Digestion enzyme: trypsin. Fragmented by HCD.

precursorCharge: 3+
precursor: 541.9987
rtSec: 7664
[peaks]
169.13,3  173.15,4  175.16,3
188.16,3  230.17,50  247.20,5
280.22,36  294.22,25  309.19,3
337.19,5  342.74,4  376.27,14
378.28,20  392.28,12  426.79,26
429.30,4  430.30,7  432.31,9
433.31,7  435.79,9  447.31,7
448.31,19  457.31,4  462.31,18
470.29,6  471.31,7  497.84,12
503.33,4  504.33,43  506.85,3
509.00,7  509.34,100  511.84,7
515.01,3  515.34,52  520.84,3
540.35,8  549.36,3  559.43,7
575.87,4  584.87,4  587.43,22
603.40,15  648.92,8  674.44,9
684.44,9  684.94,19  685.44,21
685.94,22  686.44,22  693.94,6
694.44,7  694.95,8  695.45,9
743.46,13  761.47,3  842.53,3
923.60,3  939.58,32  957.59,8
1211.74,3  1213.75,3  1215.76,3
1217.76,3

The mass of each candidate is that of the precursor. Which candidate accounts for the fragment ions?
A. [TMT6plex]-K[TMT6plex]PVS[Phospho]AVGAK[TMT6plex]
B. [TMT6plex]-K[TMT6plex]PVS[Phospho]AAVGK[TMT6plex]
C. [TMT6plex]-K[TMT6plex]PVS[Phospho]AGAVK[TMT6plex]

The answer is A. Matched b and y ions by option: 9 for A, 7 for B and 7 for C.

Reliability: 0.99
Annotation: 230.17 intact tag; 294.22 b1(2+); 342.74 b2(2+); 376.27 y1; 392.28 b3(2+); 426.79 b4-H3PO4(2+); 429.30 y2-H2O; 447.31 y2; 462.31 b5-H3PO4(2+); 470.29 y8-H3PO4(2+); 504.33 y3; 509.34 precursor-H3PO4(3+); 511.84 b6-H3PO4(2+); 540.35 b7-H3PO4(2+); 559.43 a1; 575.87 b8-H3PO4(2+); 587.43 b1; 603.40 y4; 674.44 y5; 743.46 y6-H3PO4; 842.53 y7-H3PO4; 923.60 b5-H3PO4; 939.58 y8-H3PO4